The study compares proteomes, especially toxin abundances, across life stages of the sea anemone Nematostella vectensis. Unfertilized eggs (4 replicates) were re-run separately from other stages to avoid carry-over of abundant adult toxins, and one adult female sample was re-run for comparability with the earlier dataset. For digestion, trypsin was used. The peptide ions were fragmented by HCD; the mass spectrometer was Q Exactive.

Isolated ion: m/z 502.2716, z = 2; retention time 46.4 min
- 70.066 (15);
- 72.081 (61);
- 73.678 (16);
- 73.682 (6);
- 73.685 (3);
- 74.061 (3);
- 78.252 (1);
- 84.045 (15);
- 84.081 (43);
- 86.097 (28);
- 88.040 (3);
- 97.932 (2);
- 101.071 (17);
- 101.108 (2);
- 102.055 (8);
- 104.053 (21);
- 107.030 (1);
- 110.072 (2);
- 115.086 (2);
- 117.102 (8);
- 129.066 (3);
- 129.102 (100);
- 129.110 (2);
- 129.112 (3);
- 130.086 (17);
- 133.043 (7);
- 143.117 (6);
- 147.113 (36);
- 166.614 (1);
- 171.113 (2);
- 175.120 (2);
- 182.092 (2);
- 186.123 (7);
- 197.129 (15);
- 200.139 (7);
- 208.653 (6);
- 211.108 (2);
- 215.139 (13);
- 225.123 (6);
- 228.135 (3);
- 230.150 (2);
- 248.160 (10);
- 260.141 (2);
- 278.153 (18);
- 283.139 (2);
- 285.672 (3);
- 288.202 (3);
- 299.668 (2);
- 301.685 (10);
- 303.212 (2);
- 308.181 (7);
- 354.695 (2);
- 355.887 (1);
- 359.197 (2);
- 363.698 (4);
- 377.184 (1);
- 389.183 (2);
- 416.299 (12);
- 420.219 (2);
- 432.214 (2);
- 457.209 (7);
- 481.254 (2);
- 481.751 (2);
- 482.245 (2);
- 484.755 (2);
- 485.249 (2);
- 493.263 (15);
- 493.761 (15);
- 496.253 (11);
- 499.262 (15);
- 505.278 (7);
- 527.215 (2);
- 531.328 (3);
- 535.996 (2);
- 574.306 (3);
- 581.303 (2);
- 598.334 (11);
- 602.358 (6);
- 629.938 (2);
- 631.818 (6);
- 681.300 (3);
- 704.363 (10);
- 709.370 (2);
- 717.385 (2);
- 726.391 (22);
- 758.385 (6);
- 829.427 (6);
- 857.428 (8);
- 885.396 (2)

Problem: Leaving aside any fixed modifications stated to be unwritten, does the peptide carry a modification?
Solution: No, there is none to report.

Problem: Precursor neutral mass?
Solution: The m/z less the proton mass (1.00728), all multiplied by 2, is 1002.529 Da.

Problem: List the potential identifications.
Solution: QRVDVQMK
Posterior probability: 90%

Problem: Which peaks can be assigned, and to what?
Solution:
72.081	imm. V
84.045	imm. Q-NH3
84.081	imm. K-NH3
88.040	imm. D
101.071	a1
101.108	imm. K
104.053	imm. M
129.102	y1-H2O
129.112	imm. R
130.086	y1-NH3
147.113	y1
260.141	y2-H2O
278.153	y2
299.668	b5++
354.695	b6-H2O++
363.698	b6++
389.183	y3-NH3
481.254	b4-H2O
493.263	p-H2O++
493.761	p-NH3++
499.262	b4
505.278	y4
581.303	b5-NH3
598.334	b5
709.370	b6-NH3
726.391	b6
857.428	b7

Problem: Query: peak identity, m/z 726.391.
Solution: m/z 726.391 is assigned as b6, that is, the first 6 residues (QRVDVQ), charge 1+.